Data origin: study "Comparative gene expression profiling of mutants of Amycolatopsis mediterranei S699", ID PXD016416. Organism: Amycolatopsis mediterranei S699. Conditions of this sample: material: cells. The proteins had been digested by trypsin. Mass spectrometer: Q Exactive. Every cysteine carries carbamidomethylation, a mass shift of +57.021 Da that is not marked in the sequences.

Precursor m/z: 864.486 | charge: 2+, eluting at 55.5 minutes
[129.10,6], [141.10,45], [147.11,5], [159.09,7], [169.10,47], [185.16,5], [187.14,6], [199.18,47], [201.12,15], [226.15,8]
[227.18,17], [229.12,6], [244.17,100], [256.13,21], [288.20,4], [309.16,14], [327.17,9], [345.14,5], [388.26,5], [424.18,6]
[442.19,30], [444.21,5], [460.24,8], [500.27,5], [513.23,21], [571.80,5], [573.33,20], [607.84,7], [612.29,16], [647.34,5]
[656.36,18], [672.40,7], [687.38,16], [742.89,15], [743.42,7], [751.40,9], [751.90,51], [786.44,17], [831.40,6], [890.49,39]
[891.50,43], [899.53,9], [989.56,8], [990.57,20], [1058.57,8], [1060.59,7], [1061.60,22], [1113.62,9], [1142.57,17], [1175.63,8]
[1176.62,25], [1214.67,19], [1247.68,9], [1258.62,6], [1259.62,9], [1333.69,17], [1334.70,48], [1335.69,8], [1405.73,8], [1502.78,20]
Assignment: LIPASADAVFAVLTDPK
Assignment confidence: 99%
Competing matches: -
PTMs: none | Chemical formula: C80H130N18O24 | Calculated mass: 1726.9505 Da | Intensity explained: 44% | Bonds covered: 12 of 16 | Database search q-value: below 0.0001 | Protein: Phospholipid-binding protein (RAM_17805, A0A9R0NWQ5) | Protein positions: 188-204
Explained peaks:
* 129.10 = y1-18
* 147.11 = y1
* 199.18 = a2
* 226.15 = y2-18
* 227.18 = b2
* 244.17 = y2
* 256.13 = PAS internal
* 327.17 = PASA internal
* 345.14 = ASAD internal
* 442.19 = PASAD internal
* 460.24 = y4
* 513.23 = PASADA internal
* 573.33 = y5
* 672.40 = y6
* 743.42 = y7
* 751.40 = y15^2
* 890.49 = y8
* 891.50 = y8 13C
* 989.56 = y9
* 1060.59 = y10
* 1175.63 = y11
* 1333.69 = y13
Likely co-fragmented peptide: EVVTNLPADWQQVDVLVNNAGLAK, charge 3, m/z 865.13; its peaks: b2 229.12, y4 388.26, b6 656.36, y7 687.38, y8 786.44, y9 899.53, y11 1113.62